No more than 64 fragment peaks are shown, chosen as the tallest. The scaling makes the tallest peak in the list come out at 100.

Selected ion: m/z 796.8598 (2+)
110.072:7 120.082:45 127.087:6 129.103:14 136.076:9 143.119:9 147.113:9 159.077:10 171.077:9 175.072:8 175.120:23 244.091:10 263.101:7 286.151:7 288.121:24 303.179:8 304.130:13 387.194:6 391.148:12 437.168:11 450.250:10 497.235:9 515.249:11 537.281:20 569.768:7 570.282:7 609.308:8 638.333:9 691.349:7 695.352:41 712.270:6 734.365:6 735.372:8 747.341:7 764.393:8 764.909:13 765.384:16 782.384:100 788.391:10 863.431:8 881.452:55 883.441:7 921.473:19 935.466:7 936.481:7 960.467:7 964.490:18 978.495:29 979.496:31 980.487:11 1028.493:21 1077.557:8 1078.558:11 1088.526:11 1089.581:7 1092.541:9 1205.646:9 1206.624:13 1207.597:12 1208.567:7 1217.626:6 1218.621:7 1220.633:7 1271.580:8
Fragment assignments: {"y7": 782.384, "y8": 881.452, "imm. F": 120.082, "y6": 695.352, "y1": 175.120, "y9": 1028.493, "y4": 537.281, "y9-CH4SO": 964.490, "b3-H2O": 304.130, "b4": 437.168, "y3": 450.250, "internal GT": 159.077, "y5": 638.333, "y8-H2O": 863.431, "b2": 175.072, "y2": 303.179, "y11": 1271.580, "y2-NH3": 286.151, "y10-H2O++": 569.768, "b6": 712.270}
Peptide matches:
  SSFDQM(ox)VSGTSFQR: 0.99
Modified residues: oxidation on M6 | Chemical formula: C66H101N19O25S | Calculated monoisotopic mass: 1591.6937 Da | Precursor error: +7.1 ppm | Share of listed intensity explained: 48% | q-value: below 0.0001

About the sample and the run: The sample originates from Homo sapiens. The sample: material: kidney biopsy, formalin-fixed paraffin-embedded; clinical group: focal segmental glomerulosclerosis (children). The peptides come from proteins digested with trypsin. Fragmentation: HCD; instrument: Q Exactive HF.